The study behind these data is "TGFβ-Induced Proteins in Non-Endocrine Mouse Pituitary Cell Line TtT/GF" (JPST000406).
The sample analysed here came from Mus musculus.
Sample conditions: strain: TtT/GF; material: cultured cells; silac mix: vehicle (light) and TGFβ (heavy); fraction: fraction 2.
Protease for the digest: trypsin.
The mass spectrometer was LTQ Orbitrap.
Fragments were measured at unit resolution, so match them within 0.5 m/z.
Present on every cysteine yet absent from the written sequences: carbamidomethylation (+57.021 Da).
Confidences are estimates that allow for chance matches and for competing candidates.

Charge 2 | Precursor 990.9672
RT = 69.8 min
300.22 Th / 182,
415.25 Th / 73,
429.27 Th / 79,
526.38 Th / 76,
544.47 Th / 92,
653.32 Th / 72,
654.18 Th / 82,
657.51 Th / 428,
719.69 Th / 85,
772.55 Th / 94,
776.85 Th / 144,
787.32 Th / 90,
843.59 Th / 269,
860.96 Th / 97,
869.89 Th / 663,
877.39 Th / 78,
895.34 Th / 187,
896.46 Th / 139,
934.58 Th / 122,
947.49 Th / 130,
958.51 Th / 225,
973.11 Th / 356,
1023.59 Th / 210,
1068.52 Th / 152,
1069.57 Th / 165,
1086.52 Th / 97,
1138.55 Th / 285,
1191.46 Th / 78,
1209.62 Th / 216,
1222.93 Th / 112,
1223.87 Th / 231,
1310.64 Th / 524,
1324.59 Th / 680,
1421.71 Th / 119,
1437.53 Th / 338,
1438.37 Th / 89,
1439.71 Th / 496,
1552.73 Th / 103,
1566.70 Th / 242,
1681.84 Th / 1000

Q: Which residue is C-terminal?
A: Lysine, K.

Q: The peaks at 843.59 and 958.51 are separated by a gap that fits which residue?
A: They sit 114.92 apart, and that matches aspartate (D) (residue mass 115.03).

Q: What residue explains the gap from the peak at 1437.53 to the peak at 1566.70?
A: A gap of 129.17 fits glutamate (E), residue mass 129.04.

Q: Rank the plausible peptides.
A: IEWLESHQDADIEDFK(+6.02)
Confidence: 0.99
Also possible: none found

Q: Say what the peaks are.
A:
| m/z | ion |
|---|---|
| 300.22 | y2 |
| 415.25 | y3 |
| 429.27 | b3 |
| 526.38 | y4-H2O |
| 544.47 | y4 |
| 653.32 | b5-H2O |
| 657.51 | y5 |
| 772.55 | y6 |
| 776.85 | y13^2+ |
| 843.59 | y7 |
| 860.96 | y14-H2O^2+ |
| 869.89 | y14^2+ |
| 877.39 | b7-H2O |
| 895.34 | b7 |
| 934.58 | y15^2+ |
| 958.51 | y8 |
| 1023.59 | b8 |
| 1068.52 | y9-H2O |
| 1069.57 | y9-NH3 |
| 1086.52 | y9 |
| 1138.55 | b9 |
| 1191.46 | b10-H2O |
| 1209.62 | b10 |
| 1310.64 | y11 |
| 1324.59 | b11 |
| 1421.71 | y12-H2O |
| 1437.53 | b12 |
| 1438.37 | b12 iso1 |
| 1439.71 | y12 |
| 1552.73 | y13 |
| 1566.70 | b13 |
| 1681.84 | b14 |

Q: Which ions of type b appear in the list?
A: b3, b7, b8, b9, b10, b11, b12, b13 and b14.

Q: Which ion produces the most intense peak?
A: That peak, m/z 1681.84, is b14: the first 14 residues (IEWLESHQDADIED), charge 1+.

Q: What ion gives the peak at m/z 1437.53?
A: It is b12 at m/z 1437.53: the first 12 residues (IEWLESHQDADI), charge 1+.

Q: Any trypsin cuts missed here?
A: No, none.